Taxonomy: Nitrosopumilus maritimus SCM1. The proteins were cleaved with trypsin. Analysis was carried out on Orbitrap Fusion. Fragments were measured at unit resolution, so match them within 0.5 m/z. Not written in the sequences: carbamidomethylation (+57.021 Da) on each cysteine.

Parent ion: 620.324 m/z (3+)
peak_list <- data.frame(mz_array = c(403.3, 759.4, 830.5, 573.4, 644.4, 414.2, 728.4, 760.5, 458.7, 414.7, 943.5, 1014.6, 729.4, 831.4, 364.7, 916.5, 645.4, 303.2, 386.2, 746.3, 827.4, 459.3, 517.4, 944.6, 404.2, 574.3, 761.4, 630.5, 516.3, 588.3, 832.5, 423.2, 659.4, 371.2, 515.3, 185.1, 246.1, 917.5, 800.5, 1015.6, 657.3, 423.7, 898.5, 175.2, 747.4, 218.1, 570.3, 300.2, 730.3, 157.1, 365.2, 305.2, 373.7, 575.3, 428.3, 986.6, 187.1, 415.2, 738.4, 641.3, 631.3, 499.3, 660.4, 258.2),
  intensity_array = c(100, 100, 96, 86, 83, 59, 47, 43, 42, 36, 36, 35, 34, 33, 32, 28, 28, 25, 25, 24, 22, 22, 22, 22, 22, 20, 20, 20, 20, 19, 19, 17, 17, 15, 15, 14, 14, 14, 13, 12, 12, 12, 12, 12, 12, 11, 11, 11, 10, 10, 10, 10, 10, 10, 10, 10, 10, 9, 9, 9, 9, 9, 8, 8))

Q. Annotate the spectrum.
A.
mz,ion
157.1,y1-H2O
175.2,y1
303.2,b3
386.2,y3-NH3
403.3,y3
404.2,y3+i
414.2,b9-H2O²⁺
423.2,b9²⁺
458.7,b10²⁺
515.3,b11²⁺
516.3,y4
517.4,b5
573.4,y5
574.3,y5+i
588.3,b6
641.3,b7-H2O
644.4,y6
645.4,y6+i
659.4,b7
660.4,b7+i
728.4,b8-H2O
746.3,b8
747.4,b8+i
759.4,y7
760.5,y7+i
827.4,b9-H2O
830.5,y8
831.4,y8+i
898.5,b10-H2O
916.5,b10
917.5,b10+i
943.5,y9
944.6,y9+i
1014.6,y10
1015.6,y10+i

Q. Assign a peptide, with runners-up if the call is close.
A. CAALTAASVALADAGIPMR
ID confidence: 99%

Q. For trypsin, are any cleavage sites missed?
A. Zero missed sites.

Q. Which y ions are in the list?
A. y1, y3, y4, y5, y6, y7, y8, y9 and y10.

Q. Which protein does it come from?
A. Exosome complex component Rrp41 (rrp41, A9A5C9), residues 138 to 156.

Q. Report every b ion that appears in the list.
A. b3, b5, b6, b7, b8, b9, b10 and b11.